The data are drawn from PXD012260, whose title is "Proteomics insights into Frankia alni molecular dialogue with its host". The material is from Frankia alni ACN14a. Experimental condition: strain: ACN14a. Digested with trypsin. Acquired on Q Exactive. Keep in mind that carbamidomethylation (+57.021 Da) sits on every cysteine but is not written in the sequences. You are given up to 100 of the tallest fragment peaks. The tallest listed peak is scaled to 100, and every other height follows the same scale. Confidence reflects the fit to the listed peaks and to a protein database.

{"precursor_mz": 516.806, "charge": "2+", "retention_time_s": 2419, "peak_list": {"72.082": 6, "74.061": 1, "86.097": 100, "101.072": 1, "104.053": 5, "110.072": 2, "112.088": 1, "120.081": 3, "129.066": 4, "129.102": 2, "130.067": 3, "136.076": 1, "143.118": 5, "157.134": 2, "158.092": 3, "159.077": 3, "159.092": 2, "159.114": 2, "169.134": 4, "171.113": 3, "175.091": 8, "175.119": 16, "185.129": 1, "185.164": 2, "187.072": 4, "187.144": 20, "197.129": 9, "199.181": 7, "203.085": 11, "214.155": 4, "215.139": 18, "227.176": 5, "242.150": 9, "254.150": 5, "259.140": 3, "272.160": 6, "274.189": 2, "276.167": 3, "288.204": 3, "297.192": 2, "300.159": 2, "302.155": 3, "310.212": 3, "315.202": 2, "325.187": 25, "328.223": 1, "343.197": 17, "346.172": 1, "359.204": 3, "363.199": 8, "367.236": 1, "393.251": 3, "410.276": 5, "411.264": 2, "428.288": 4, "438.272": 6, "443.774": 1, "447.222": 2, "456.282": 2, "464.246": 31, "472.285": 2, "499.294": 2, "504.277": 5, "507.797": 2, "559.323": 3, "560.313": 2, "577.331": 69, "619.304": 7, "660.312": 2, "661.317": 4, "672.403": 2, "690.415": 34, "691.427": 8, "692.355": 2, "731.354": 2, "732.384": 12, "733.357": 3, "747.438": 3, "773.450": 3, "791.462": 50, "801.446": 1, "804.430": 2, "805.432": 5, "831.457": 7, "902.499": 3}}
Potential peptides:
1. AGITILTSTR (0.99)
PTMs: none | Monoisotopic mass: 1031.5975 Da | Protein match: Dihydrolipoyl dehydrogenase (lpd, Q0RJR2) | Protein positions: 211-220 | Organism: Frankia alni | Precursor neutral mass: 1031.597 Da | Stretches of unproven order: A1-G2
Annotation: 74.061 -> Imm-T, 86.097 -> Imm-L/I, 101.072 -> a2, 112.088 -> Imm-R-NH3, 129.066 -> b2, 143.118 -> internal GI-CO, 158.092 -> y1-NH3, 171.113 -> internal GI, 175.119 -> y1, 187.144 -> internal IT-CO, 197.129 -> internal IT-H2O, 199.181 -> internal IL-CO, 214.155 -> a3, 215.139 -> internal IT, 227.176 -> internal IL, 242.150 -> b3, 254.150 -> internal GIT-H2O, 259.140 -> y2-NH3, 272.160 -> internal GIT, 276.167 -> y2, 310.212 -> internal ITI-H2O, 315.202 -> a4, 325.187 -> b4-H2O, 328.223 -> internal ITI, 343.197 -> b4, 346.172 -> y3-NH3, 363.199 -> y3, 428.288 -> a5, 438.272 -> b5-H2O, 443.774 -> y8-H2O 2+, 447.222 -> y4-NH3, 456.282 -> b5, 464.246 -> y4, 472.285 -> y9-H2O 2+, 507.797 -> precursor-H2O 2+, 559.323 -> y5-H2O, 577.331 -> y5, 672.403 -> y6-H2O, 690.415 -> y6, 773.450 -> y7-H2O, 791.462 -> y7